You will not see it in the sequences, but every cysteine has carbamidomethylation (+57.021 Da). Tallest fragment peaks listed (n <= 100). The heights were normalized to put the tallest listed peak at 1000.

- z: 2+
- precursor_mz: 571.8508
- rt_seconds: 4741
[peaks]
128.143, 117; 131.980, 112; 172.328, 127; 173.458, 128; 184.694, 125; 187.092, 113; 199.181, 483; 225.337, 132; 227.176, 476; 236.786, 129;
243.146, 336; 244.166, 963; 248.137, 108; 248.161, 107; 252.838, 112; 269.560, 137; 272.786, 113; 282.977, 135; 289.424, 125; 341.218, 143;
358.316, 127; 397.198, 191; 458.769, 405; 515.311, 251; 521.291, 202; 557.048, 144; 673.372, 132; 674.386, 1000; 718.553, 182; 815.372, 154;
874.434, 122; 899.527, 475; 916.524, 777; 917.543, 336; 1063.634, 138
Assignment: LLNKPSVFPK
Assignment confidence: 98%
Chemical formula: C55H91N13O13
Calculated monoisotopic mass: 1141.6859 Da
Backbone bonds with an ion: 5 of 9
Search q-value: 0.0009
Observed mass: 1141.687 Da
Ion assignments: 674.386 y(6) | 244.166 y(2) | 916.524 y(8) | 199.181 a(2) | 227.176 b(2) | 899.527 b(8) | 458.769 y(8)++ | 243.146 NK internal | 515.311 y(9)++ | 341.218 b(3)

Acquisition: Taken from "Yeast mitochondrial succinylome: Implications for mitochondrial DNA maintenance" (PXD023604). Sample: Saccharomyces cerevisiae. Recorded for this sample: material: mitochondria (mitoplasts); genotype: wild type; extract: anti-succinyllysine enrichment. enzyme=trypsin. Instrument and fragmentation method: LTQ Orbitrap Elite, HCD.